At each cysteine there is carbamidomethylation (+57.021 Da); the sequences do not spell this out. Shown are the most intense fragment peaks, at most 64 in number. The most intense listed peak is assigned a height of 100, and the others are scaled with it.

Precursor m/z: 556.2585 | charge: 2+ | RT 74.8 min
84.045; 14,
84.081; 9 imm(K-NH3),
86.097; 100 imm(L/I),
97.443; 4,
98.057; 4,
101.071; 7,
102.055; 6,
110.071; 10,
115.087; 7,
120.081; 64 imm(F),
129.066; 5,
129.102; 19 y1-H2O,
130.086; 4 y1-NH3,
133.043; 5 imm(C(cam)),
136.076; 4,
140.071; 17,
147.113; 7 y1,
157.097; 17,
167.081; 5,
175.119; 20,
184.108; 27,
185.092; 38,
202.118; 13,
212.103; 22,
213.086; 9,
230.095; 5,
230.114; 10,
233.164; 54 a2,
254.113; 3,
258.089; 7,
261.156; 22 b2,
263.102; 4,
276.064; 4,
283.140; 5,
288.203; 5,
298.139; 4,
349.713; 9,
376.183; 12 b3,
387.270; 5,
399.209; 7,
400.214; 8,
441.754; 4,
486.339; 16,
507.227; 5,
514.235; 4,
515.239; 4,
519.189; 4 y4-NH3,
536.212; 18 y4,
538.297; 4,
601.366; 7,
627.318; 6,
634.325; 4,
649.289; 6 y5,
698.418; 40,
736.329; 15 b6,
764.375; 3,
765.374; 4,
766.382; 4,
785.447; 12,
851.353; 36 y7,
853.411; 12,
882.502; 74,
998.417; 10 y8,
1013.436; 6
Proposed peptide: LFDSICNN(+0.98)K (probable); alternatively LFDSICN(+0.98)NK (unlikely)
Too few site-determining ions to place the modification firmly.
Chemical formula: C47H74N12O17S
Theoretical neutral mass: 1110.5016 Da
Precursor error: +0.8 ppm
Matched intensity: 43%
Stretches of unproven order: N7-N8

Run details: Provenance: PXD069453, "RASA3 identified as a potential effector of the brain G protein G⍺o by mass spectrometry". organism=Mus musculus. Sample conditions: material: whole brain lysate immunoprecipitate; treatment: anti-Gαo IP, GTPγS; dose: 100 µM nucleotide; extract: gel plug in-gel tryptic digest. Cleaved with trypsin. Instrument: Q Exactive Plus, HCD.